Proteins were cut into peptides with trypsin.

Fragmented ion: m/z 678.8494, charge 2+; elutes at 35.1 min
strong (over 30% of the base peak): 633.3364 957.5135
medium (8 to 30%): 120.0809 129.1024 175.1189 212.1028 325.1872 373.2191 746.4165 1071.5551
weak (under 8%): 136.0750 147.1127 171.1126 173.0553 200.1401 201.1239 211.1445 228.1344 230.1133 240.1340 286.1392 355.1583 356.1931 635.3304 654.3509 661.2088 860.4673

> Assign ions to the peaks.
136.0750 imm(Y); 173.0553 b2; 175.1189 y1; 200.1401 int. IN-CO; 211.1445 int. IP; 212.1028 int. NP; 228.1344 int. IN; 286.1392 b3; 325.1872 int. INP; 356.1931 y3-NH3; 373.2191 y3; 633.3364 y5; 746.4165 y6; 860.4673 y7; 957.5135 y8; 1071.5551 y9

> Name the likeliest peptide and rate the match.
1) GDINPNIPYPTR (99%)

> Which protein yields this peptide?
Carnitine O-palmitoyltransferase 1, liver isoform (CPT1A, P50416), residues 506 to 517.